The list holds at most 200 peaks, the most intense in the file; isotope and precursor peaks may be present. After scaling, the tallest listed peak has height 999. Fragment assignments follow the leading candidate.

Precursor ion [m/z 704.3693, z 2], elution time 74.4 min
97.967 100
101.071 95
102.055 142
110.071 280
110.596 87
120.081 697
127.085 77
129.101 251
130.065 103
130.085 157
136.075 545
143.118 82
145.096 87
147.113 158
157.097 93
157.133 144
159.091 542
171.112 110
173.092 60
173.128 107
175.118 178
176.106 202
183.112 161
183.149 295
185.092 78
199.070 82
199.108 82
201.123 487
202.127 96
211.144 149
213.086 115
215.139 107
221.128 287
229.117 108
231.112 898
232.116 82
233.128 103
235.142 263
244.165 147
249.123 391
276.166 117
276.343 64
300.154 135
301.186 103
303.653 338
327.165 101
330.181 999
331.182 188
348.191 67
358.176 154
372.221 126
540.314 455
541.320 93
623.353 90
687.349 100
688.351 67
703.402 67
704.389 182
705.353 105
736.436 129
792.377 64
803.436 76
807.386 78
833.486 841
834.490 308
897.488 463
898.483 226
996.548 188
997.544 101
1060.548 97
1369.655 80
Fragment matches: 120.081 [F immonium], 129.101 [y1-H2O], 130.085 [y1-NH3], 136.075 [Y immonium], 147.113 [y1], 173.128 [internal TV-CO], 183.112 [internal TV-H2O], 183.149 [internal PI-CO], 201.123 [internal TV], 202.127 [internal TV M+1], 211.144 [internal PI], 221.128 [a2], 231.112 [b2-H2O], 232.116 [b2-H2O M+1], 244.165 [y2], 249.123 [b2], 301.186 [y3], 330.181 [b3-H2O], 331.182 [b3-H2O M+1], 348.191 [b3], 358.176 [internal PIM[Oxidation]], 372.221 [y4], 540.314 [y6], 541.320 [y6 M+1], 623.353 [y7-CH4SO], 687.349 [y7], 688.351 [y7 M+1], 736.436 [y8-CH4SO], 833.486 [y9-CH4SO], 834.490 [y9-CH4SO M+1], 897.488 [y9], 996.548 [y10-CH4SO], 997.544 [y10-CH4SO M+1], 1060.548 [y10]
Call: FTVYPIM[Oxidation]PAAGPK
Estimated confidence: 0.99
Calculated monoisotopic mass: 1406.7268 Da | Mass error: -2.0 ppm | Cleavages seen: 9 of 12 | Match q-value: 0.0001 | Source protein: E3 ubiquitin-protein ligase HERC2 (HERC2, O95714) | Location: 3704-3716 | Precursor neutral mass: 1406.724 Da | Order not fixed by the main ion series: F1-T2, P5-I6, P8-A9

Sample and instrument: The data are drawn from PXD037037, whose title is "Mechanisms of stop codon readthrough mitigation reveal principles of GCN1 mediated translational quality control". The study's record names Caenorhabditis elegans and Homo sapiens. Proteins were cut into peptides with trypsin. Acquisition details: instrument Q Exactive HF, fragmentation HCD.